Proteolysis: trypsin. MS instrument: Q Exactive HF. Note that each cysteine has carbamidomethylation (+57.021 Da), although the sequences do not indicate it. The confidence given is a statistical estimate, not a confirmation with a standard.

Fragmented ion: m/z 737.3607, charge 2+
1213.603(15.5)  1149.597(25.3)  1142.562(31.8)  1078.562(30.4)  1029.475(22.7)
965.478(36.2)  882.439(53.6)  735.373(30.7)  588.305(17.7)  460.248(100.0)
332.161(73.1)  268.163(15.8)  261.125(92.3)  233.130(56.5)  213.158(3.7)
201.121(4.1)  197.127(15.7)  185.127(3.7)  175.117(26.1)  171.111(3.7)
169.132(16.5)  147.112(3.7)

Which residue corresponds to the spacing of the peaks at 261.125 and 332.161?
A gap of 71.036 fits alanine (A), residue mass 71.037.

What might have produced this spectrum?
M[Oxidation]LALM[Oxidation]FFQPSTR [0.90]

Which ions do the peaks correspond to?
m/z 460.248: y4
m/z 261.125: b2
m/z 332.161: b3
m/z 233.130: a2
m/z 882.439: y7
m/z 965.478: y8-CH4SO
m/z 1142.562: y9
m/z 735.373: y6
m/z 1078.562: y9-CH4SO
m/z 175.117: y1
m/z 1149.597: y10-CH4SO
m/z 1029.475: y8
m/z 588.305: y5
m/z 268.163: b3-CH4SO
m/z 197.127: b2-CH4SO
m/z 1213.603: y10
m/z 185.127: int(LA)

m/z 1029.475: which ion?
For m/z 1029.475, the assignment is y8: the last 8 residues (MFFQPSTR), charge 1+.

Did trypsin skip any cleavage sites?
Missed cleavages: none.